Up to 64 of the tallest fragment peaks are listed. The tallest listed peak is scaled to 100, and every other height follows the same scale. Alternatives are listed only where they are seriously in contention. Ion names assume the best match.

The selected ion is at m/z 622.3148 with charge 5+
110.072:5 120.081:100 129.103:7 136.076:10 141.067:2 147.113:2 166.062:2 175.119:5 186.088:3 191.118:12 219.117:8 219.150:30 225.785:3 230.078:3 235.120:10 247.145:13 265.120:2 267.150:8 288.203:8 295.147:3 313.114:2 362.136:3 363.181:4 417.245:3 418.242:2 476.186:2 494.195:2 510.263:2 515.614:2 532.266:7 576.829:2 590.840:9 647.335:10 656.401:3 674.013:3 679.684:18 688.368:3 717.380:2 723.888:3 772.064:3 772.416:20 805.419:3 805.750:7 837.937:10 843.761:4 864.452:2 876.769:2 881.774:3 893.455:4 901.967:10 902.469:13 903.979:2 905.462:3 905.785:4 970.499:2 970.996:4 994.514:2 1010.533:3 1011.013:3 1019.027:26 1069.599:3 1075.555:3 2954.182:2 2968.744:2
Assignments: 110.072: immonium H, 120.081: immonium F, 136.076: immonium Y, 175.119: y1, 186.088: int(AN), 219.150: a2, 230.078: int(ND), 235.120: int(PH), 247.145: b2, 265.120: int(TY), 267.150: int(FF-CO), 288.203: y2, 295.147: int(FF), 363.181: int(PHQ), 417.245: y3, 532.266: y4, 647.335: y16^3, 679.684: y17^3, 688.368: y11^2, 717.380: y18^3, 723.888: y12^2, 772.416: y13^2, 805.419: y20^3, 805.750: y20^3+i, 837.937: y14^2, 843.761: y21^3, 881.774: y22^3, 893.455: y15-NH3^2, 901.967: y15^2, 902.469: y15^2+i, 905.462: y23^3, 970.499: y16^2, 970.996: y16^2+i, 1019.027: y17^2, 1075.555: y18^2
Peptide call: VFFANDTYLPHQMPAALKPYRDDELR [99%]
Modified residues: none
Theoretical neutral mass: 3106.5335 Da
Error: +1.3 ppm
Precursor neutral mass: 3106.538 Da
Residues the ladder does not order: V1-F2, T7-Y8, A16-D22

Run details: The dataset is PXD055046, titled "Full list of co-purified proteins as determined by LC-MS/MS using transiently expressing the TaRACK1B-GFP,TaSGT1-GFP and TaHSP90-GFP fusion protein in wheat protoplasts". Species: Triticum aestivum. Sample details: material: protoplasts; genotype: transient expression of TaSGT1-GFP; treatment: bait TaSGT1-GFP; time: 16 h after transfection; extract: immunoprecipitation eluate. The enzyme used for digestion was trypsin. Tandem mass spectra were obtained by HCD.